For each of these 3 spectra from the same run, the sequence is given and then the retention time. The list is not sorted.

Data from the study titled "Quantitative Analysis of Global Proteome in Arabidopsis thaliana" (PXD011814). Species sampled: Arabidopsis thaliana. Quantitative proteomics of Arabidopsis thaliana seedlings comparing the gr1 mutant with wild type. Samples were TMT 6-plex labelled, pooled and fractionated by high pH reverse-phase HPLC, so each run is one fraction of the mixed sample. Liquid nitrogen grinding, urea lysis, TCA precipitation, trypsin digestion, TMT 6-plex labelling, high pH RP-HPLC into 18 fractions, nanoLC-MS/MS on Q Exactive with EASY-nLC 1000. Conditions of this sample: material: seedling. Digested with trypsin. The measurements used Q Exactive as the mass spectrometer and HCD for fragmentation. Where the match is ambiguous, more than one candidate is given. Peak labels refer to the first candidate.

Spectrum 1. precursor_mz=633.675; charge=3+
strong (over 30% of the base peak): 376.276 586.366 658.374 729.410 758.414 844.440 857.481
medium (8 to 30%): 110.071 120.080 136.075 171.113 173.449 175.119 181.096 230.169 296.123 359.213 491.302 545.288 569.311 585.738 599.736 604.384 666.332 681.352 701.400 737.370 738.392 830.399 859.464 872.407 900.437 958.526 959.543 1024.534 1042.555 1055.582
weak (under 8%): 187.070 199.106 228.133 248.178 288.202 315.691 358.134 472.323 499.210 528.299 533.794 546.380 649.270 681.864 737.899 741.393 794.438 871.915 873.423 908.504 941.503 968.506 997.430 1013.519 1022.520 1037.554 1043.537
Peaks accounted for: 171.11 -> internal-PT-28, 175.12 -> y(1), 181.10 -> internal-PT-18, 187.07 -> internal-AD, 199.11 -> internal-PT, 230.17 -> tag ion, 288.20 -> y(2), 358.13 -> internal-GN[Deamidated]NA, 359.21 -> b(1), 472.32 -> y(4), 528.30 -> y(10)(2+), 545.29 -> b(2), 586.37 -> y(5), 658.37 -> b(3), 701.40 -> y(6), 729.41 -> b(4), 741.39 -> y(7)-17, 758.41 -> y(7), 844.44 -> b(5), 857.48 -> y(8), 958.53 -> y(9), 1024.53 -> b(7)-18, 1055.58 -> y(10)
Possible sequences: {"[TMT6plex]-EWLADPTVGN[Deamidated]NAIIR": "probable"}
tR = 30.8 min

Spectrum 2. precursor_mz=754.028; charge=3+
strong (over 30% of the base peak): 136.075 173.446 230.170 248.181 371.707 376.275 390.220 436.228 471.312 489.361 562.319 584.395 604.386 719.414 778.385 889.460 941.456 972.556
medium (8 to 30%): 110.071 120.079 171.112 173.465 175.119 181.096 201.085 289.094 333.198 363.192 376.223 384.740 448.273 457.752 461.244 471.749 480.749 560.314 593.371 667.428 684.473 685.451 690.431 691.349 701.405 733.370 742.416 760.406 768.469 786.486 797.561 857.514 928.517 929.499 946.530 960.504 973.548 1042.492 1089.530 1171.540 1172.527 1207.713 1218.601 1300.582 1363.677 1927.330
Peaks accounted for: 120.08 -> imm(F), 136.08 -> imm(Y), 175.12 -> y(1), 230.17 -> tag ion, 448.27 -> b(2), 461.24 -> y(4), 560.31 -> y(5), 562.32 -> b(3), 691.35 -> y(6), 742.42 -> b(5)-18, 760.41 -> b(5), 778.39 -> y(7), 889.46 -> b(6), 941.46 -> y(8), 960.50 -> b(7), 1042.49 -> y(9), 1089.53 -> b(8), 1171.54 -> y(10), 1218.60 -> b(9), 1300.58 -> y(11)
Possible sequences: {"[TMT6plex]-AFNPTQ[Deamidated]AEETYSMVTANR": "confident"}
tR = 31.2 min

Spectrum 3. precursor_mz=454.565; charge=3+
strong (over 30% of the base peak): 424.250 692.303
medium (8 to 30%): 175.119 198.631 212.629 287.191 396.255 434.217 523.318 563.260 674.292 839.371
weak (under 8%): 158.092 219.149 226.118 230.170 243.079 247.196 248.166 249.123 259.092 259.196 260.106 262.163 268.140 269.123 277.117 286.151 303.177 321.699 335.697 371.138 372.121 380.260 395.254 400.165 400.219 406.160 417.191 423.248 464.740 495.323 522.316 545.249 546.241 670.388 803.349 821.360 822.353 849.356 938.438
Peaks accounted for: 158.09 -> y(1)-17, 175.12 -> y(1), 212.63 -> b(2)(2+), 230.17 -> tag ion, 249.12 -> internal-FE-28, 259.09 -> internal-EE, 259.20 -> a(1), 260.11 -> internal-MQ, 262.16 -> b(3)(2+), 277.12 -> internal-FE, 286.15 -> y(2)-17, 287.19 -> b(1), 303.18 -> y(2), 335.70 -> b(4)(2+), 396.26 -> a(2), 400.22 -> b(5)(2+), 406.16 -> internal-FEE, 417.19 -> y(3)-17, 424.25 -> b(2), 434.22 -> y(3), 464.74 -> b(6)(2+), 495.32 -> a(3), 523.32 -> b(3), 545.25 -> y(4)-18, 563.26 -> y(4), 670.39 -> b(4), 674.29 -> y(5)-18, 692.30 -> y(5), 821.36 -> y(6)-18, 839.37 -> y(6), 938.44 -> y(7)
Possible sequences: {"[TMT6plex]-GHVFEEMQR": "confident"}
tR = 17.6 min